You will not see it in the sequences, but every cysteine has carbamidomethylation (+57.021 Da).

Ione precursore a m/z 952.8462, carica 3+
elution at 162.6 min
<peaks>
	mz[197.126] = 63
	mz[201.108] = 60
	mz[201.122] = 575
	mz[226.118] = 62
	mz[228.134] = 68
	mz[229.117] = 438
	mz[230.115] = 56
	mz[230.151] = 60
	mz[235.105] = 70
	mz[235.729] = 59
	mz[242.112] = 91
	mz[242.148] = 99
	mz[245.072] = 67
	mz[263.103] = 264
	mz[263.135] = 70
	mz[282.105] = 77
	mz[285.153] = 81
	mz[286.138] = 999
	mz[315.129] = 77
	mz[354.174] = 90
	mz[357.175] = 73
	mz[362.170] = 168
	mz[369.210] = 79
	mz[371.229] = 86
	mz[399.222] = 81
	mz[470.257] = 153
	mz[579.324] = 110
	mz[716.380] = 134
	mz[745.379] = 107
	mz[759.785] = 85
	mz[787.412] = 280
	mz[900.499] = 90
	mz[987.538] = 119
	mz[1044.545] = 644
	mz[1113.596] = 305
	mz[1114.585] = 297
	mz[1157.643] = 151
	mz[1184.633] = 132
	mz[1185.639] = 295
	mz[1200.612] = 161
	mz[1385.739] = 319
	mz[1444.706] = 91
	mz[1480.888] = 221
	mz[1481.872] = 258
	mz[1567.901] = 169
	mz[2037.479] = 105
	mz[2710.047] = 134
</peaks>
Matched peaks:
201.122 → a_2
229.117 → b_2
230.151 → TK internal
242.148 → QI internal
286.138 → b_3
315.129 → AQD internal
371.229 → a_4
399.222 → b_4
470.257 → b_5
579.324 → y_4
716.380 → y_5
787.412 → y_6
900.499 → y_7
987.538 → y_8
1044.545 → y_9
1157.643 → y_10
1184.633 → y_22-H2O²⁺
1480.888 → y_13
1567.901 → y_14
Best match: DLGLAQDSATSTKSPILLGSLAHQIYR with an M+1 precursor
Confidence in the match: good
Modified residues: none | Calculated monoisotopic mass: 2854.5189 Da | Share of listed intensity explained: 56% | Cleavages seen: 13 of 26 | Measured neutral mass: 2855.517 Da (M+1 peak) | Stretches of unproven order: D1-L2, Q6-K13, P15-L17, Q24-R27

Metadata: The sample comes from Homo sapiens. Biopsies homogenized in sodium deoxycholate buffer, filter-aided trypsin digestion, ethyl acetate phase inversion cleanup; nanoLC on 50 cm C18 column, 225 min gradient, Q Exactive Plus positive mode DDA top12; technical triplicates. Recorded for this sample: material: colon mucosa biopsy; clinical group: rheumatoid arthritis, gastrointestinal healthy; method: label-free LC-MS/MS, Q Exactive Plus, positive DDA. Proteins were cut into peptides with trypsin. How were the ions fragmented? By HCD.